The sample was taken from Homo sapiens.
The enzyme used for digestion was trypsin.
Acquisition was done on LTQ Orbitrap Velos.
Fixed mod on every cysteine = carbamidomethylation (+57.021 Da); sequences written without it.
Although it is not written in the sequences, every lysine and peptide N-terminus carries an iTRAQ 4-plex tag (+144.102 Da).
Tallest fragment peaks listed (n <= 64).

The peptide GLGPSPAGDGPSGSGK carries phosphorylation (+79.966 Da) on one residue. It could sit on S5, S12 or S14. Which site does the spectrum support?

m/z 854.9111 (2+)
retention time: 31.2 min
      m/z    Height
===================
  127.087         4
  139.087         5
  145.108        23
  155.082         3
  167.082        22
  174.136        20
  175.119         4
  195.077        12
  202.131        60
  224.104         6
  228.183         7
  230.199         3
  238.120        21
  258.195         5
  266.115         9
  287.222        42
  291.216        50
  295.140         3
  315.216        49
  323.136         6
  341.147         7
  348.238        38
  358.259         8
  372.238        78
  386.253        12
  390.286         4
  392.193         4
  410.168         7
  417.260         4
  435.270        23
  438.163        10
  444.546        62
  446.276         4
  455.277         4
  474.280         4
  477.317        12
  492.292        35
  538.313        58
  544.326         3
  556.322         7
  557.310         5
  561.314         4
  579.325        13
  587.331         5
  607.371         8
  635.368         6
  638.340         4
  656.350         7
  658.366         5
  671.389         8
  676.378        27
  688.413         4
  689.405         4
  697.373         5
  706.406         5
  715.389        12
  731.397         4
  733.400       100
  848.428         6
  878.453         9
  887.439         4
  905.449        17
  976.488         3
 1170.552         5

Localization to S5 is in line with y6+ at 676.378, y7+ at 733.400 and y9+ at 905.449; localization to S12 is not. Compatible with y4+ at 492.292, y6+ at 676.378 and y7+ at 733.400: S5. Not compatible: S14. The site is S5: GLGPS[Phospho]PAGDGPSGSGK.

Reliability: 99%
Annotation:
m/z 127.087: internal GP-CO
m/z 145.108: whole tag
m/z 155.082: internal GP
m/z 174.136: a1+
m/z 202.131: b1+
m/z 287.222: a2+
m/z 291.216: y1+
m/z 315.216: b2+
m/z 341.147: internal PAGD
m/z 348.238: y2+
m/z 372.238: b3+
m/z 417.260: y3-H2O+
m/z 435.270: y3+
m/z 474.280: y4-H2O+
m/z 492.292: y4+
m/z 538.313: b5-H3PO4+
m/z 561.314: y5-H2O+
m/z 579.325: y5+
m/z 635.368: b6-H3PO4+
m/z 658.366: y6-H2O+
m/z 676.378: y6+
m/z 706.406: b7-H3PO4+
m/z 715.389: y7-H2O+
m/z 733.400: y7+
m/z 848.428: y8+
m/z 878.453: b9-H3PO4+
m/z 887.439: y9-H2O+
m/z 905.449: y9+
m/z 976.488: y10+